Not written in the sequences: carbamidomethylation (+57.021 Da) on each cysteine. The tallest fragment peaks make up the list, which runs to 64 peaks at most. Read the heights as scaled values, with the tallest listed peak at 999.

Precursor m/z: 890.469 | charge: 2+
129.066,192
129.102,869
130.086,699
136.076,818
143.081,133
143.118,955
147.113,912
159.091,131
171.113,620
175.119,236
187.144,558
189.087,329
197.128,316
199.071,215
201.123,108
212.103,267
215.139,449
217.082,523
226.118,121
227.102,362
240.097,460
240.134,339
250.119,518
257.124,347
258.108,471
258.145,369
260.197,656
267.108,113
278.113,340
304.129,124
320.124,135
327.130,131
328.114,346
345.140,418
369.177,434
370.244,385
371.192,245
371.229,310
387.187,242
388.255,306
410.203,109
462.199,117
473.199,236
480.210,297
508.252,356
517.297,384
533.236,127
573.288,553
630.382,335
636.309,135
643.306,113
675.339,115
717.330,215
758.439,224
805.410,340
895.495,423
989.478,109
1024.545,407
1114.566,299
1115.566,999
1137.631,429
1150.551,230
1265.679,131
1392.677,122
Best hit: GISEQQIEHQLEQIK (confidence 99%)
Molecular formula: C76H126N22O27
Explained intensity: 64%
Backbone bonds with an ion: 13 of 14
Neutral mass: 1778.923 Da
Order taken from the database: G1-I2
Interpreted peaks:
129.066,192 "none"
129.102,869 "y1-18"
130.086,699 "y1-17"
136.076,818 "none"
143.081,133 "none"
143.118,955 "a2"
147.113,912 "y1"
159.091,131 "none"
171.113,620 "b2"
175.119,236 "none"
187.144,558 "none"
189.087,329 "int SE-28"
197.128,316 "none"
199.071,215 "int SE-18"
201.123,108 "int IS"
212.103,267 "none"
215.139,449 "none"
217.082,523 "int SE"
226.118,121 "none"
227.102,362 "none"
240.097,460 "int EQ-18"
240.134,339 "b3-18"
250.119,518 "none"
257.124,347 "int QQ"
258.108,471 "int EQ"
258.145,369 "b3"
260.197,656 "y2"
267.108,113 "int EH"
278.113,340 "none"
304.129,124 "none"
320.124,135 "none"
327.130,131 "int SEQ-18"
328.114,346 "none"
345.140,418 "int SEQ"
369.177,434 "b4-18"
370.244,385 "y3-18"
371.192,245 "int QIE"
371.229,310 "y3-17"
387.187,242 "b4"
388.255,306 "y3"
410.203,109 "none"
462.199,117 "none"
473.199,236 "int SEQQ"
480.210,297 "none"
508.252,356 "int QIEH"
517.297,384 "y4"
533.236,127 "none"
573.288,553 "none"
630.382,335 "y5"
636.309,135 "none"
643.306,113 "b6"
675.339,115 "none"
717.330,215 "none"
758.439,224 "y6"
805.410,340 "y13^2"
895.495,423 "y7"
989.478,109 "none"
1024.545,407 "y8"
1114.566,299 "none"
1115.566,999 "none"
1137.631,429 "y9"
1150.551,230 "b10"
1265.679,131 "y10"
1392.677,122 "b12"

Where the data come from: Proteolysis: trypsin. The instrument in this experiment was Q Exactive; ions were fragmented by HCD.